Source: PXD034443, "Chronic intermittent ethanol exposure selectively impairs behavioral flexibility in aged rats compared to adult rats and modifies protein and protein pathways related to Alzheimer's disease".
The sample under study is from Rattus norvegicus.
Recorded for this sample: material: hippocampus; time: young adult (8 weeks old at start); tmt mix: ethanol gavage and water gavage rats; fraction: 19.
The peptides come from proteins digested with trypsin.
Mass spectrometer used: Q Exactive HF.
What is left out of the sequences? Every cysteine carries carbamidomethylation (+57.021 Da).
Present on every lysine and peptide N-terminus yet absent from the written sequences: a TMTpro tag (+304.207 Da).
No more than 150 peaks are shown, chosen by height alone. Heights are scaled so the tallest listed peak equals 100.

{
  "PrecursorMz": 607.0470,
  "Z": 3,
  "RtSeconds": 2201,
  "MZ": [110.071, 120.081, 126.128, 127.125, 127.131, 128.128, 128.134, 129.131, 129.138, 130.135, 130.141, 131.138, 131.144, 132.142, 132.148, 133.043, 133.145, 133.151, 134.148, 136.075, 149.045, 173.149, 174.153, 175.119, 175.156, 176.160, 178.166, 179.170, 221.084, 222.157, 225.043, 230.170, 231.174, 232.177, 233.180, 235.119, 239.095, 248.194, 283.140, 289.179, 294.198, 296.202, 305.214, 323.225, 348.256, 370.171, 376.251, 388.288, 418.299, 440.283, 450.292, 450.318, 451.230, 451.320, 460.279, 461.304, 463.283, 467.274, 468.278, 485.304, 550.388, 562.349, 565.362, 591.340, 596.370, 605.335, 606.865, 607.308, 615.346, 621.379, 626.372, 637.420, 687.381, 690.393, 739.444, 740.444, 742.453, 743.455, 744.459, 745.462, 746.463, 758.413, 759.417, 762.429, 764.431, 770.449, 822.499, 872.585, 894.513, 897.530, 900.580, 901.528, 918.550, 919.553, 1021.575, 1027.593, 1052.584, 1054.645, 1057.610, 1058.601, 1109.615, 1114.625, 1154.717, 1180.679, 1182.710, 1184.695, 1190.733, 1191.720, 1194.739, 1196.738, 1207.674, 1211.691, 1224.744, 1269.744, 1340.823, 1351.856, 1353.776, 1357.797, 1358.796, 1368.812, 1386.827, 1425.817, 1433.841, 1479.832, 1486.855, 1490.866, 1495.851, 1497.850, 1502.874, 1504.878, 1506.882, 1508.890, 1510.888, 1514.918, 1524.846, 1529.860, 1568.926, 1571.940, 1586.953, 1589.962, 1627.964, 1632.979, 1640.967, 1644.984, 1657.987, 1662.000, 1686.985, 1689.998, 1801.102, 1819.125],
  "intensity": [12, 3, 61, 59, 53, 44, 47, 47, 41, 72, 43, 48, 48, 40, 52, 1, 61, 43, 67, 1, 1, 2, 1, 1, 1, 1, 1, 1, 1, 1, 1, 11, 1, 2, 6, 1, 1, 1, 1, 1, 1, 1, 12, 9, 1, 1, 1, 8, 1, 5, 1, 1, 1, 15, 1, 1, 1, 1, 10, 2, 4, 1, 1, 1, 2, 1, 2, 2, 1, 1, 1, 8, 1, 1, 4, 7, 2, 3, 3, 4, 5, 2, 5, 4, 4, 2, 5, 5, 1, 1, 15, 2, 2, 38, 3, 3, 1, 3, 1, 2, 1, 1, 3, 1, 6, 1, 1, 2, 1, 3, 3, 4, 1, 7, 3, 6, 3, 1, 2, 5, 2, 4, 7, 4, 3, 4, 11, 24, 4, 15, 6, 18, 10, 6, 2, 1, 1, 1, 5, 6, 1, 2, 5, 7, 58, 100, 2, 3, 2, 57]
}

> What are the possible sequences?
{"YKPGQSVK": "99%"}

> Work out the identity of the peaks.
ion	m/z
tag reporter	130.135
tag reporter	134.148
tag reporter	133.145
tag reporter	126.128
tag reporter	127.125
parent	1819.125
tag reporter	127.131
tag reporter	132.148
tag reporter	131.144
tag reporter	131.138
tag reporter	129.131
tag reporter	128.134
tag reporter	128.128
tag reporter	130.141
tag reporter	133.151
tag reporter	129.138
tag reporter	132.142
y6	919.553
b2	900.580
y1	451.320
whole tag	305.214
b1	468.278
y3	637.420
b6	1269.744
b5	1182.710
y7	1351.856
b7	1368.812
y5	822.499
a1	440.283
a2	872.585
y2	550.388
a7	1340.823
b4	1054.645
a5	1154.717
imm. Y	136.075
b6-H2O^2+	626.372
y6^2+	460.279

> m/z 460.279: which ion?
m/z 460.279, ion y6^2+, the last 6 residues (PGQSVK), charge 2+.

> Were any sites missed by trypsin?
Missed sites: 0.